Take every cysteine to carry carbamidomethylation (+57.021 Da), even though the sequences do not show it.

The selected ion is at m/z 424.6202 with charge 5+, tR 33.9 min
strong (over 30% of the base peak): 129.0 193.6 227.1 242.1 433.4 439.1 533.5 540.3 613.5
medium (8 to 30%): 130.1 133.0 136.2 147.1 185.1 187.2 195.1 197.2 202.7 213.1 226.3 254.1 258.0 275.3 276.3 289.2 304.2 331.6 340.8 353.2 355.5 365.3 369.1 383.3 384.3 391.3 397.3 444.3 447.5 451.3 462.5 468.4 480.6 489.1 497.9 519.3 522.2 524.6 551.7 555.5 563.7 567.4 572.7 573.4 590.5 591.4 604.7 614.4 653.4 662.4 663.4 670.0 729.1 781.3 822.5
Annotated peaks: 147.1 y1 +K, 275.3 y2 +K, 519.3 y4 +DE, 590.5 y5 +A, 433.4 y7^2 +FK, 533.5 y9^2 +AE, 613.5 y10^2 +C, 670.0 y11^2 +L, 242.1 b2 +LK, 468.4 b4 +PE, 340.8 b6^2 +PD, 781.3 b7 +T, 391.3 b7^2, 129.0 y1-18, 451.3 b4-17, 662.4 b6-18
Best hit: LKPEPDTLCAEFKADEKK, probability 99%
Calculated monoisotopic mass: 2118.0667 Da | Cleavages seen: 11 of 17 | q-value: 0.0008 | Neutral mass: 2118.065 Da | Order not shown by the fragments: L1-K2, P3-E4, P5-D6, A10-E11, F12-K13, D15-E16

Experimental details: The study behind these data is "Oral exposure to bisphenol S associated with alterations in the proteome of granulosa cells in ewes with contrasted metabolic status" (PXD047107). The sample originates from Ovis aries. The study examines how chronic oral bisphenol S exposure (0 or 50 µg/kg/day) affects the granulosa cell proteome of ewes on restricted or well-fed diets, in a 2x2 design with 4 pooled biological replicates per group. Experimental condition: strain: Ile-de-France; material: granulosa cells from preovulatory follicles; fraction: gel band 2. The protease here was trypsin. Instrument of acquisition: LTQ Orbitrap Velos. Fragment m/z values are accurate only to about 0.5.